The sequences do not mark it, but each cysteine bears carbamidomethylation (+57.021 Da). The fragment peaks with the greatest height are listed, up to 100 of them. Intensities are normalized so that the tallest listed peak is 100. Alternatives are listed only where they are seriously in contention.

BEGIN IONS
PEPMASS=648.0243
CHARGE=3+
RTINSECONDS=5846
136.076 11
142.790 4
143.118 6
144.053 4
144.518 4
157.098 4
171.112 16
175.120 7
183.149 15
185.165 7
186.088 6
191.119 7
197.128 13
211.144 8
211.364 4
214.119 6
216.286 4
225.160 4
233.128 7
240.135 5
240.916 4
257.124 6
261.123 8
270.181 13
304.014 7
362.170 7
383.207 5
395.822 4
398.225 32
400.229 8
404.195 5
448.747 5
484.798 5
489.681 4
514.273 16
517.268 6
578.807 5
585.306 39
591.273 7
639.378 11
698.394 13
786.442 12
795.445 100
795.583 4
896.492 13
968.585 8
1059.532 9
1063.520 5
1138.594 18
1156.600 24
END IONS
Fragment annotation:
- 175.120: y1
- 400.229: y3
- 514.273: y4
- 585.306: y5
- 698.394: y6
- 795.445: y7
- 398.225: y7(2+)
- 896.492: y8
- 448.747: y8(2+)
- 1156.600: y10
- 578.807: y10(2+)
- 171.112: b2
- 270.181: b3
- 639.378: b7
- 786.442: b8
- 383.207: y3-NH3
- 1138.594: y10-H2O
- 143.118: a2
- 183.149: int PI-CO
- 186.088: int GQ
- 211.144: int PI
- 233.128: int PY-CO
- 257.124: int GQA
- 261.123: int PY
- 362.170: int PYT
- 136.076: Imm-Y
Sequences that fit:
1. VAVIGQAFPYTPIANPQR (very high, 99%)
Modifications: none
Monoisotopic mass: 1941.0472 Da
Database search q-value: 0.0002
Protein: Thiosulfohydrolase SoxB (soxB, A0A9E4KCE1)

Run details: Conditions of this sample: organism: Loripes orbiculatus with symbionts (Candidatus Thiodiazotropha taylori, Shewanella sp.); material: gill tissue; setting: intertidal seagrass sediment. Peptides were produced with trypsin as the protease. Run on Q Exactive HF, fragmented with HCD.